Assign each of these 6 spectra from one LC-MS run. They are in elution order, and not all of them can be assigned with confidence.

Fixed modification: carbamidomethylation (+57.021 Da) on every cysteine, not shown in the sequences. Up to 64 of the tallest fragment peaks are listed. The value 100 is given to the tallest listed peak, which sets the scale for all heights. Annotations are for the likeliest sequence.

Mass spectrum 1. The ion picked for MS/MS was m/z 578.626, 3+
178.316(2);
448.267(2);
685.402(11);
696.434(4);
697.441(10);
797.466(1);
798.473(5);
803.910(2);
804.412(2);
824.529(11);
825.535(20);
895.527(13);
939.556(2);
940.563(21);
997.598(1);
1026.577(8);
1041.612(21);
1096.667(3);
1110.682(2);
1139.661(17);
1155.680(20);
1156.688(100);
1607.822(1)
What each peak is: z13++ 803.91, z13+H 1607.82, z13++ isotope 804.41
Rank 1: [Gln->pyro-Glu]-QRQRPAEIKDYSPY [low]

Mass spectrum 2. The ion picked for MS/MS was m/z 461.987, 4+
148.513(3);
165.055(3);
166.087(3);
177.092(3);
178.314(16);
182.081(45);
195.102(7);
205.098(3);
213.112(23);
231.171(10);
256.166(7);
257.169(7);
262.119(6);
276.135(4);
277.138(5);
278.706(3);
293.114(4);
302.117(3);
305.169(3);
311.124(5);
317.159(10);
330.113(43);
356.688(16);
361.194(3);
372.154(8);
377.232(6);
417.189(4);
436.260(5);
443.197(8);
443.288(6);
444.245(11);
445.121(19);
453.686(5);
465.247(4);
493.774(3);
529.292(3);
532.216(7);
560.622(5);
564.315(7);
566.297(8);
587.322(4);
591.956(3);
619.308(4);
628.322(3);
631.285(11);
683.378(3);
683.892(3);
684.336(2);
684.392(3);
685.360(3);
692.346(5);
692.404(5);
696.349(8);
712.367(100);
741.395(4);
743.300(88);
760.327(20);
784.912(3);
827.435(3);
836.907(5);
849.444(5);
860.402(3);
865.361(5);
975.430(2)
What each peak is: y1 +F 166.09, z8 860.40, z9 +D 975.43, z15++ 836.91, b15+++ 560.62, c4++ 278.71, c7++ +EGE 436.26, c8++ +D 493.77, c9++ +A 529.29, c13++ 741.40, c14++ +S 784.91, c15+++ +Q 566.30, y2-H2O 276.14
Rank 1: RRLLEGEDAHLSSSQF [high]
Monoisotopic mass: 1843.9177 Da
Cleavages seen: 8 of 15
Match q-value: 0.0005
Species: Homo sapiens

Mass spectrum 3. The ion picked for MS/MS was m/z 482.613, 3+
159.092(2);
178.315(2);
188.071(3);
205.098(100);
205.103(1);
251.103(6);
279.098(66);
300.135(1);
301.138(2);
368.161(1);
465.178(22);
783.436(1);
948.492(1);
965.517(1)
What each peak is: none
Rank 1: VGKASLAETDKITL [low]

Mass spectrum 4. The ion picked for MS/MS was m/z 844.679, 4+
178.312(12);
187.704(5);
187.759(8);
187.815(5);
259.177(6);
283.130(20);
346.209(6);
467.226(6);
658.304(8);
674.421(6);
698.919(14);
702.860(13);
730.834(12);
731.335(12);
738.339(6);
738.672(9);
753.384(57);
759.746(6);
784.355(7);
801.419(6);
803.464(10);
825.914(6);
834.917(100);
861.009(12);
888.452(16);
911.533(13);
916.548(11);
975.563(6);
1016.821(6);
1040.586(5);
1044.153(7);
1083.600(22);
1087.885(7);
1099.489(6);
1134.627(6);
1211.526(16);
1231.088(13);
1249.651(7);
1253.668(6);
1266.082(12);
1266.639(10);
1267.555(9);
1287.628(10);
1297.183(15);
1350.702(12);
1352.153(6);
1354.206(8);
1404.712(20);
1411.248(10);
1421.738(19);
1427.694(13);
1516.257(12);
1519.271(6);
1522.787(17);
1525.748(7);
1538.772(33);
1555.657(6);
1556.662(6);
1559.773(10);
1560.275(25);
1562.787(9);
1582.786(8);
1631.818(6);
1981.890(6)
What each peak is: y10 1099.49, y29++ 1631.82, z7 784.36, z11 1211.53, z14 +QES 1555.66, z22++ 1231.09, z23++ +L 1287.63, z24++ +E 1352.15, z27++ +KVT 1516.26, z28++ +S 1559.77, b20+++ 759.75, c2 +IQ 259.18, c3 +S 346.21, c6 +KVT 674.42, c7 +E 803.46, c8 +L 916.55, c12++ 698.92, c15++ +VPQ 861.01, c16++ +T 911.53, c17++ +Q 975.56, c19++ +ES 1083.60, c22++ +QPD 1253.67, c23++ +S 1297.18, c24++ +N 1354.21, c27++ +LCG 1519.27, c28++ +S 1562.79, c29+++ +H 1087.89, z14+H 1556.66, z18+H 1981.89, z28++ isotope 1560.28
Rank 1: IQSKVTELQPRVVPQTQESQPDSNLCGSHL [very high]
Monoisotopic mass: 3374.6889 Da
Cleavages seen: 18 of 29
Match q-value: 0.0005
Species: Homo sapiens

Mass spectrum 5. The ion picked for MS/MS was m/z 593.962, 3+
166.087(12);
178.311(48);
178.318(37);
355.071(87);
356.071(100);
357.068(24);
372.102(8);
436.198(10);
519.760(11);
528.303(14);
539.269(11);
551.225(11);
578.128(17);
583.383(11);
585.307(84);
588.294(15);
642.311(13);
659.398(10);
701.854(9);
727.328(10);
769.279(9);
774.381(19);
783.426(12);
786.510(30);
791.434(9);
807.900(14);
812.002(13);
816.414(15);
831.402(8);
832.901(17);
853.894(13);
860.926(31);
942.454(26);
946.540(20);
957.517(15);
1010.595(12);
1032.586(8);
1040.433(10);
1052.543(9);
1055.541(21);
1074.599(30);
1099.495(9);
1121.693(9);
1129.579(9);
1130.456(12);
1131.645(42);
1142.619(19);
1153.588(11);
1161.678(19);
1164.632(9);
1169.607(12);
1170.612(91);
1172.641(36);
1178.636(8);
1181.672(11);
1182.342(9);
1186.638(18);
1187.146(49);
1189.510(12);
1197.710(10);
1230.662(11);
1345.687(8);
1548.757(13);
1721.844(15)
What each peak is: y1 +F 166.09, z12 1230.66, z13 +D 1345.69, b15++ 807.90, c3 +RDM[Oxidation] 436.20, c4 +D 551.23, c15++ 816.41
Rank 1: RDM[Oxidation]DVVSGRSVPADIF [low]

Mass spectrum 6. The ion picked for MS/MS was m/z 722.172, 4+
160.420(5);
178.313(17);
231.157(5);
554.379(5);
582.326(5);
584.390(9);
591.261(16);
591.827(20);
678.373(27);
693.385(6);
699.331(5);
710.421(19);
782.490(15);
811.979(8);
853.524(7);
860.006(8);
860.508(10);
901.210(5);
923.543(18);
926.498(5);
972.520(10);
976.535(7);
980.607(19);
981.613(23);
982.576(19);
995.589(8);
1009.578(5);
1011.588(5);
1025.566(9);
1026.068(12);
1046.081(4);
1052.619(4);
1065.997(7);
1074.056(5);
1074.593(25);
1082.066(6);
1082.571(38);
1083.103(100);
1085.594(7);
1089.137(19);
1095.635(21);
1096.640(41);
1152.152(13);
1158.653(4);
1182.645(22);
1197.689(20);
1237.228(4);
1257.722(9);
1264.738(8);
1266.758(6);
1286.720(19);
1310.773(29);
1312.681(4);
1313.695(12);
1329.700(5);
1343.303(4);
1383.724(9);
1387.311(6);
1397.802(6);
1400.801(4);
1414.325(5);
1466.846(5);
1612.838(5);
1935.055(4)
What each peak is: z5 584.39, z13 1466.85, z14++ +R 811.98, z17++ +EIV 982.58, z19++ +RG 1089.14, z22++ +APK 1237.23, c6 582.33, c7 +K 710.42, c9 +RG 923.54, c12 +EIV 1264.74, c16++ 860.01, c19++ +DAL 1009.58, c21++ +RE 1152.15, y8-NH3 981.61, c16++ isotope 860.51
Rank 1: ADIPAPKRGEIVRQIGDALREKIQVL [high]
Monoisotopic mass: 2884.6611 Da
Cleavages seen: 9 of 25
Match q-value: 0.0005
Species: Homo sapiens

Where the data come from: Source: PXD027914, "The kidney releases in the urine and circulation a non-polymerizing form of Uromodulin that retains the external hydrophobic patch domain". Taxon: Homo sapiens. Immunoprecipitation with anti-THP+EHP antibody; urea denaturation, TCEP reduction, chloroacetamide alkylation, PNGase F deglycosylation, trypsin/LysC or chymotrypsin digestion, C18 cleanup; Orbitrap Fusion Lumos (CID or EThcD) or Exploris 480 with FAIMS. Conditions of this sample: method: Orbitrap Fusion Lumos, chymotrypsin digest, EThcD. Proteins were subjected to digestion with chymotrypsin. Fragmentation was done with EThcD.